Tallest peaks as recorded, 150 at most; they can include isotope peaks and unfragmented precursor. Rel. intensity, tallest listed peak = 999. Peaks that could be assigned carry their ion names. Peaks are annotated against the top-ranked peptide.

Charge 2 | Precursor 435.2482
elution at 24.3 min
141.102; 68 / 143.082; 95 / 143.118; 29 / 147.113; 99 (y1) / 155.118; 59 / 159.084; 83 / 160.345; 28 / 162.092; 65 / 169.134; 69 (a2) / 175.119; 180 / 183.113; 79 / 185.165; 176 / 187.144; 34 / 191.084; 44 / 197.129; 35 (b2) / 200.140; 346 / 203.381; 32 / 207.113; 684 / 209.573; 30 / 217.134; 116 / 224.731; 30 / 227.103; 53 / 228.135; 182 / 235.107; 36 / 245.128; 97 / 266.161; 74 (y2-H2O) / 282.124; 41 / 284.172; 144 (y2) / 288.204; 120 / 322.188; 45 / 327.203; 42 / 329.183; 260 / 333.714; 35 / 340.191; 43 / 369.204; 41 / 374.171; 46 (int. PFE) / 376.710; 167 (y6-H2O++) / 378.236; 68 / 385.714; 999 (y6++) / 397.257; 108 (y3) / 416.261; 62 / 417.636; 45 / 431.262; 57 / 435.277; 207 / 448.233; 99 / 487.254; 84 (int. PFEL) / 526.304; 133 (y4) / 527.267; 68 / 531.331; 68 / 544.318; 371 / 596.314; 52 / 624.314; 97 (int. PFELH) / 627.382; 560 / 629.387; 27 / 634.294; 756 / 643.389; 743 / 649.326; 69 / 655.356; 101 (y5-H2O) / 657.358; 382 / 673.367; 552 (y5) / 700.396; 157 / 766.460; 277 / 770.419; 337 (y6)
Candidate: VPFELHK (confident)
Monoisotopic mass: 868.4807 Da; Explained intensity: 30%; Bond coverage: 6 of 6; Neutral mass: 868.482 Da; Cleavage: one end was not made by the enzyme; Residues the ladder does not order: none

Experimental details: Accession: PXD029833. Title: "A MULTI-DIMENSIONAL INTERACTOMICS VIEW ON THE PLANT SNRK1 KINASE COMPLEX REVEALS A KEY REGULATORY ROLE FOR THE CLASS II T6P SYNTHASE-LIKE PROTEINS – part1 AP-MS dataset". The sample was prepared from Arabidopsis thaliana. The peptides come from proteins digested with trypsin.